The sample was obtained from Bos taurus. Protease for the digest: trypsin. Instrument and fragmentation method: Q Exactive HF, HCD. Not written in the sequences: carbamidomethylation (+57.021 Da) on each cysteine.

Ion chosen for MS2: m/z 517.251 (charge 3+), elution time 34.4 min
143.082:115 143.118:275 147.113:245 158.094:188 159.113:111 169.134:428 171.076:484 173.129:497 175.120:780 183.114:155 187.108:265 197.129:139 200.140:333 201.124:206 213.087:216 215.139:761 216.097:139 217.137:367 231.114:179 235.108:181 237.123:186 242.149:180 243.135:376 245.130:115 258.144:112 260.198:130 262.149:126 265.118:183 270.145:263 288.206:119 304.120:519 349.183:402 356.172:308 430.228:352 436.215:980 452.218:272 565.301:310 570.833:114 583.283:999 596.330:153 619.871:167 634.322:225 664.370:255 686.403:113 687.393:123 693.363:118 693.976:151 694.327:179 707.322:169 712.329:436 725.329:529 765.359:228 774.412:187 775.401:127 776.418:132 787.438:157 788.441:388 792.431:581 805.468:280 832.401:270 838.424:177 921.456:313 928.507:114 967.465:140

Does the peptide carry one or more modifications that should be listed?
No, none to report.

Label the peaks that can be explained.
y1 at 175.120; y2 at 262.149; y3 at 349.183; y4 at 436.215; y5 at 583.283; y6 at 712.329; b3 at 356.172; b8 at 725.329; b9 at 838.424; b10 at 967.465; y1-NH3 at 158.094; y6-H2O at 694.327; b8-H2O at 707.322; internal AGS at 216.097; internal SGL at 258.144

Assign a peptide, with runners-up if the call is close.
AFHPAGSGLEFSSSR
Confidence: 99%

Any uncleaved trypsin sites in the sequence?
The peptide contains none.

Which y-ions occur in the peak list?
y1, y2, y3, y4, y5 and y6.

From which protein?
Activating signal cointegrator 1 (TRIP4, Q2KIC4), residues 400 to 414.